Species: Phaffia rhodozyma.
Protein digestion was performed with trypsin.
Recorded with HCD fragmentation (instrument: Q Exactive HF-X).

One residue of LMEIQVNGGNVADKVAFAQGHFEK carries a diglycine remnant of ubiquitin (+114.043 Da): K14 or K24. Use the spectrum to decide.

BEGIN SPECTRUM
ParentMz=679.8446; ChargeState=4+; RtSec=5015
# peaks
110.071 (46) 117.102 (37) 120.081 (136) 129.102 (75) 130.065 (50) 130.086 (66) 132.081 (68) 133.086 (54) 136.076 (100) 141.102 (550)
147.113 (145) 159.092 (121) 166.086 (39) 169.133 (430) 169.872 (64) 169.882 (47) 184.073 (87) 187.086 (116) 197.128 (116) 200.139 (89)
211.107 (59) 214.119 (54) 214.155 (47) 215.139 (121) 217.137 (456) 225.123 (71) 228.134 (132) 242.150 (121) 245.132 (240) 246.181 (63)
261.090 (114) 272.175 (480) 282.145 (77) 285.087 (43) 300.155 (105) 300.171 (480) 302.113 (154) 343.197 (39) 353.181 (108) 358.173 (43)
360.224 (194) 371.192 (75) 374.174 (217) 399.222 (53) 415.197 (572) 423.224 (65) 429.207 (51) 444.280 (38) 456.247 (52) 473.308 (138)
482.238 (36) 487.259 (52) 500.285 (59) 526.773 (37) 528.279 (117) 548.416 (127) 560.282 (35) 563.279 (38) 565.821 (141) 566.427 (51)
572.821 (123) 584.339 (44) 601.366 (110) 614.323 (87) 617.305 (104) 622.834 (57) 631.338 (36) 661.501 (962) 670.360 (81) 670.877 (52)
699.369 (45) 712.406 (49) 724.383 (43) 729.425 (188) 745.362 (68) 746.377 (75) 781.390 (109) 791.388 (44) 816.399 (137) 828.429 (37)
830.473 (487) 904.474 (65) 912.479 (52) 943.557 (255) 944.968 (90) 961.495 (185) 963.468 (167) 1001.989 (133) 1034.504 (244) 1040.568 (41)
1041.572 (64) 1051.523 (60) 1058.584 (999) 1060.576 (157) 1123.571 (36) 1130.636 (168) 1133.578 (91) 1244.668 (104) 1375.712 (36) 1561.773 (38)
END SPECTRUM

The modification is on K14: LMEIQVNGGNVADK[GG]VAFAQGHFEK. Placement on K14 fits y1 at 147.113, y8 at 963.468 and y9 at 1034.504; placement on K24 does not.

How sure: 99%
Annotated peaks:
| m/z | ion |
|---|---|
| 147.113 | y1 |
| 423.224 | y3 |
| 560.282 | y4 |
| 617.305 | y5 |
| 745.362 | y6 |
| 816.399 | y7 |
| 963.468 | y8 |
| 482.238 | y8²⁺ |
| 1034.504 | y9 |
| 1133.578 | y10 |
| 1375.712 | y11 |
| 1561.773 | y13 |
| 781.390 | y13²⁺ |
| 944.968 | y17²⁺ |
| 1001.989 | y18²⁺ |
| 1051.523 | y19²⁺ |
| 245.132 | b2 |
| 374.174 | b3 |
| 487.259 | b4 |
| 828.429 | b7 |
| 129.102 | y1-H2O |
| 130.086 | y1-NH3 |
| 217.137 | a2 |
| 353.181 | EIQ-H2O internal |
| 371.192 | EIQ internal |
| 429.207 | ADK[GG] internal |
| 528.279 | VADK[GG] internal |
| 110.071 | H immonium |
| 120.081 | F immonium |